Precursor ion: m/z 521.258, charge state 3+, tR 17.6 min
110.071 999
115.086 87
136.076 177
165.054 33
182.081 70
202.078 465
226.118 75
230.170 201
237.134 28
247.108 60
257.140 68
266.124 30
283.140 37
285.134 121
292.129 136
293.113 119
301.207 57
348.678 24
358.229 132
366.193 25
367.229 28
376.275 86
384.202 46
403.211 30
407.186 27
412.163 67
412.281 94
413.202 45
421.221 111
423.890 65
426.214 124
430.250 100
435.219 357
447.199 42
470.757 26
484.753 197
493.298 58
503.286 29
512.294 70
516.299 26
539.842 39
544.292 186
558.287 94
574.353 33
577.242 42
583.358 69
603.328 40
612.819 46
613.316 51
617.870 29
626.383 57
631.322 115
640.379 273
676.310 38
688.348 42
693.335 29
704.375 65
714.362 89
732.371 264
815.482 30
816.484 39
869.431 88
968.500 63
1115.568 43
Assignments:
182.081	y1
447.199	y3
693.335	y5
301.207	b1
430.250	b2
544.292	b3
631.322	b4
732.371	b5
869.431	b6
435.219	b6 2+
968.500	b7
484.753	b7 2+
1115.568	b8
558.287	b8 2+
292.129	y2-H2O
293.113	y2-NH3
577.242	y4-NH3
676.310	y5-NH3
407.186	y6-NH3 2+
613.316	b4-H2O
714.362	b5-H2O
426.214	b6-H2O 2+
516.299	a3
603.328	a4
704.375	a5
237.134	int HV
257.140	int FH-CO
266.124	int HQ
285.134	int FH
384.202	int HVF
110.071	H immonium
136.076	Y immonium
230.170	tag ion
ID: [TMT6plex]-AENSTHVFHQY, 0.99
Modifications: a TMT 6/10/11-plex tag on the N-terminus
Molecular formula: C67[13C]4H101N18[15N]O21
Calculated monoisotopic mass: 1560.7524 Da
Intensity explained: 64%
Backbone bonds with an ion: 9 of 10
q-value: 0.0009

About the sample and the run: The sample derives from Chryseobacterium sp. P567. Conditions of this sample: strain: WX1; material: cells; time: 24 h; medium: doxycycline degradation medium. Proteins were proteolysed with trypsin. Instrument = Orbitrap Exploris 480; fragmentation = HCD.